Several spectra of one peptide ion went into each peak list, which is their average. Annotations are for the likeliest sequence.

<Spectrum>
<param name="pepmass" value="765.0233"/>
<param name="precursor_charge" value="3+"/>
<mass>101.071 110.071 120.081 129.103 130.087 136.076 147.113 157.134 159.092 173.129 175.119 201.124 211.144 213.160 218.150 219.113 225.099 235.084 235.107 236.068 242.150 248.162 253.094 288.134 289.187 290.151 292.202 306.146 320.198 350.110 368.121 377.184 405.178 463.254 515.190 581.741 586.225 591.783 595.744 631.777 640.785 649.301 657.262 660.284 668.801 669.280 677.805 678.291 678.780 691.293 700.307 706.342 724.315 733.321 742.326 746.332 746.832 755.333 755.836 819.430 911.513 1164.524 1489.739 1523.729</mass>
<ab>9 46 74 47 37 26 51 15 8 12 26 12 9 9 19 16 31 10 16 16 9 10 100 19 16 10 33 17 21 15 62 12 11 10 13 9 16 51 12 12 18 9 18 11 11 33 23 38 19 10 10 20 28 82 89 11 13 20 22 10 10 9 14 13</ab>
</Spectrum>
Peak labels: 147.113 = y(1) +K, 218.150 = y(2) +A, 289.187 = y(3) +A, 1523.729 = y(14), 253.094 = b(2) +DH, 368.121 = b(3) +D, 515.190 = b(4) +F, 586.225 = b(5) +A, 657.262 = b(6) +A, 129.103 = y(1)-H2O, 130.087 = y(1)-NH3, 201.124 = y(2)-NH3, 235.084 = b(2)-H2O, 350.110 = b(3)-H2O, 225.099 = a(2), 290.151 = FAA internal, 405.178 = DFAA internal, 110.071 = imm. H, 120.081 = imm. F
Sequence: DHDFAAIADFDMVRN(+0.98)AVDAAK
Confidence: highly likely
PTMs: deamidation on N15
Formula: C99H149N27O34S
Matched intensity: 41%
Taxon: Escherichia coli
Residues the ladder does not order: D1-H2, A8-D18

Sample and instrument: Species of origin: Escherichia coli. Fragmentation method: HCD.